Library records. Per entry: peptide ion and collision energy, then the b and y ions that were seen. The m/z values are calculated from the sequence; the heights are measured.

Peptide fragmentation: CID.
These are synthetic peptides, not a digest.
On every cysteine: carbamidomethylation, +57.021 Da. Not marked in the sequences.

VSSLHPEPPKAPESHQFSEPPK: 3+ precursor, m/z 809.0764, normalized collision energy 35
311.17 10 b6^2+
341.22 210 y3
387.22 10 b4
470.26 10 y4
472.75 10 b9^2+
485.24 10 y8^2+
524.28 250 b5
528.76 30 y9^2+
536.79 20 b10^2+
557.29 20 y5
572.31 50 b11^2+
620.84 40 b12^2+
621.34 20 b6
641.81 250 y11^2+
677.33 170 y12^2+
685.36 40 b13^2+
704.36 60 y6
728.88 40 b14^2+
741.37 30 y13^2+
750.38 180 b7
789.90 40 y14^2+
797.40 150 b15^2+
832.42 40 y7
838.43 659 y15^2+
847.43 20 b8
861.43 50 b16^2+
902.95 40 y16^2+
934.97 30 b17^2+
944.48 20 b9
951.47 999 y17^2+
969.48 50 y8
978.48 20 b18^2+
1020.00 110 y18^2+
1043.01 599 b19^2+
1056.51 70 y9
1072.58 70 b10
1091.53 70 b20^2+
1120.06 20 y20^2+
1140.06 20 b21^2+
1143.62 30 b11
1185.55 20 y10
1282.61 130 y11
1353.64 30 y12

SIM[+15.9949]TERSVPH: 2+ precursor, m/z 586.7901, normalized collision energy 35
253.13 440 y2
348.16 10 b3
439.23 10 y4
486.73 200 y8^2+
509.26 50 b9^2+
543.27 20 y9^2+
578.25 60 b5
595.33 40 y5
724.37 20 y6
734.35 20 b6
821.38 30 b7
825.42 80 y7
920.45 999 b8
972.46 40 y8
1017.50 20 b9

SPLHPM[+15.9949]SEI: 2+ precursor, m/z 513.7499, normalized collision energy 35
185.09 20 b2
261.14 20 y2
298.18 30 b3
348.18 30 y3
365.17 20 y6^2+
383.68 20 b7^2+
421.71 10 y7^2+
435.24 280 b4
448.20 999 b8^2+
470.23 50 y8^2+
495.21 30 y4
592.26 260 y5
679.32 120 b6
729.32 40 y6
766.36 80 b7
842.41 30 y7
895.40 470 b8

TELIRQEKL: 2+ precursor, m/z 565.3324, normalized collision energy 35
231.10 474 b2
260.20 166 y2
337.20 26 y5^2+
344.18 307 b3
371.22 38 b6^2+
389.24 64 y3
393.75 64 y6^2+
435.74 64 b7^2+
450.29 615 y7^2+
457.27 102 b4
499.79 999 b8^2+
514.81 77 y8^2+
517.30 128 y4
613.37 128 b5
673.40 269 y5
741.43 115 b6
786.48 230 y6
870.47 692 b7
899.57 243 y7
998.56 64 b8

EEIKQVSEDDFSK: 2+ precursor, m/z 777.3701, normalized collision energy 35
234.14 31 y2
259.09 94 b2
372.18 62 b3
381.21 281 y3
496.24 343 y4
500.27 31 b4
591.79 406 y10^2+
611.27 281 y5
628.33 125 b5
648.33 905 y11^2+
704.32 94 b12^2+
712.85 94 y12^2+
727.40 187 b6
740.31 156 y6
827.34 999 y7
926.41 874 y8
943.47 62 b8
1054.47 687 y9
1058.50 156 b9
1173.53 187 b10
1182.56 250 y10
1295.65 31 y11
1320.60 62 b11
1407.63 62 b12

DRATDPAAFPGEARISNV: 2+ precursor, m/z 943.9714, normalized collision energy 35
444.22 100 b4
559.25 699 b5
659.38 110 y6
728.35 20 b14^2+
798.37 20 b8
808.41 10 y16^2+
828.41 70 b16^2+
845.45 20 y8
885.43 20 b17^2+
886.46 360 y17^2+
1089.57 20 y10
1228.56 70 b12
1328.70 999 y13